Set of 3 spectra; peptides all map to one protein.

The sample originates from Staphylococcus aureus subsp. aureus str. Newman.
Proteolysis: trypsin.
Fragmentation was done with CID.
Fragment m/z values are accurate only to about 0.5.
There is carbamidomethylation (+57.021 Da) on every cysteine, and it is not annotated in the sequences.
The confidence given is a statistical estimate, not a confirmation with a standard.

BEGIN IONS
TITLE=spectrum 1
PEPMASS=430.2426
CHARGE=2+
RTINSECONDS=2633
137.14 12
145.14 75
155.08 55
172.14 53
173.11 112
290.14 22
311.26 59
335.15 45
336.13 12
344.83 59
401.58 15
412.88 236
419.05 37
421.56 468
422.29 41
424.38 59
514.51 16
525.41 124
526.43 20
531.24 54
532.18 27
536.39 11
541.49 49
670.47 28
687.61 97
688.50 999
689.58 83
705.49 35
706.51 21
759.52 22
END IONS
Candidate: GNYTLGVK(+8) (secure)
Peaks accounted for: 688.50 y6, 421.56 precursor-H2O++, 525.41 y5, 689.58 y6 13C, 311.26 y3, 344.83 y6++, 424.38 y4, 155.08 b2-NH3, 531.24 b5-H2O, 172.14 b2, 335.15 b3, 705.49 b7, 670.47 y6-H2O, 526.43 y5 13C, 137.14 y1-H2O

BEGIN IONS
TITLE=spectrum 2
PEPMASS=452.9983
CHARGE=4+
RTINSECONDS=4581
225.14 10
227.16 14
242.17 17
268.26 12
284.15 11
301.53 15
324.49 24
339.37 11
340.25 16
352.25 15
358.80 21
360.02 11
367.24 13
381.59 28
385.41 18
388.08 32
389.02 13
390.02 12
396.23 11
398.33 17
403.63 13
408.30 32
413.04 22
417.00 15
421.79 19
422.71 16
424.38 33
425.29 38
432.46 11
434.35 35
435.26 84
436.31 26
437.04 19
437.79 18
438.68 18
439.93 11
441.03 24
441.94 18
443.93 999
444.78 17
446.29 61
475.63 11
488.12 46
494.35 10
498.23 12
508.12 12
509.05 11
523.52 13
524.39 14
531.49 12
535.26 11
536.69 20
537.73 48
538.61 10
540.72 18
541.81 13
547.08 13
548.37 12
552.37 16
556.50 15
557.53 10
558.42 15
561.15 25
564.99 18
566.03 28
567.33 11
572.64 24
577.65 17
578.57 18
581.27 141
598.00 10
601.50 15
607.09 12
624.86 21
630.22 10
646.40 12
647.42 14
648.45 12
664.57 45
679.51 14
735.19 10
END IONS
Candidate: K(+8)FNYSSVMEVPK(+8)IDK(+8) (probable)
Peaks accounted for: 581.27 y10++, 537.73 y9++, 561.15 b4, 624.86 y11++

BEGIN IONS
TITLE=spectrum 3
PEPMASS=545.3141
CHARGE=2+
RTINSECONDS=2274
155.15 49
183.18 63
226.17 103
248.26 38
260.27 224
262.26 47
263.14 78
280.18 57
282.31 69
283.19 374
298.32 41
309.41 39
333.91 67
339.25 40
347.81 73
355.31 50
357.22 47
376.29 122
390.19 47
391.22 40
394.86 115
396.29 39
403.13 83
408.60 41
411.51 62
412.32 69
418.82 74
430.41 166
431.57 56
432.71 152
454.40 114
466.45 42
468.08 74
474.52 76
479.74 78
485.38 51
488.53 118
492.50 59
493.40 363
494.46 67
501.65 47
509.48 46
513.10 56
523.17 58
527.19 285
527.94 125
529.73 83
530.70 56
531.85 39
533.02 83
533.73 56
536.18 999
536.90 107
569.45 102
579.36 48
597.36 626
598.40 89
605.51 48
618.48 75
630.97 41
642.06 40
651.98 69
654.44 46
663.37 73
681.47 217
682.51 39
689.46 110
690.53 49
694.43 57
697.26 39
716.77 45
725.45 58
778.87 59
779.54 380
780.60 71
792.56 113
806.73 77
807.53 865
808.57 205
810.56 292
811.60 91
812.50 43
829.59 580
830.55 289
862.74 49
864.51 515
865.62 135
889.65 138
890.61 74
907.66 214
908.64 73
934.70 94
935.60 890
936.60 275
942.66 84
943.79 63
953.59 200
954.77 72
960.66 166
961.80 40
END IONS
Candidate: LR(+10)EGMPIGAK(+8) (secure)
Peaks accounted for: 536.18 precursor-H2O++, 935.60 b9, 807.53 b7, 597.36 b5, 864.51 b8, 283.19 y3, 493.40 y5, 810.56 y8, 936.60 b9 13C, 681.47 y7, 808.57 b7 13C, 865.62 b8 13C, 226.17 y2, 811.60 y8 13C, 598.40 b5 13C, 494.46 y5 13C, 694.43 b6, 280.18 b2, 155.15 y1, 579.36 b5-H2O, 262.26 b2-H2O, 466.45 b4, 396.29 y4, 682.51 y7 13C

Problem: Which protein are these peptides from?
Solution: Large ribosomal subunit protein uL5 (rplE, A6QJ80).

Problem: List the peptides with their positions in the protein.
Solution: KFNYSSVMEVPKIDK (19-33), LREGMPIGAK (79-88), GNYTLGVK (126-133).

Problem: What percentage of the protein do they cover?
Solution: A total of 33 of 179 residues (18%).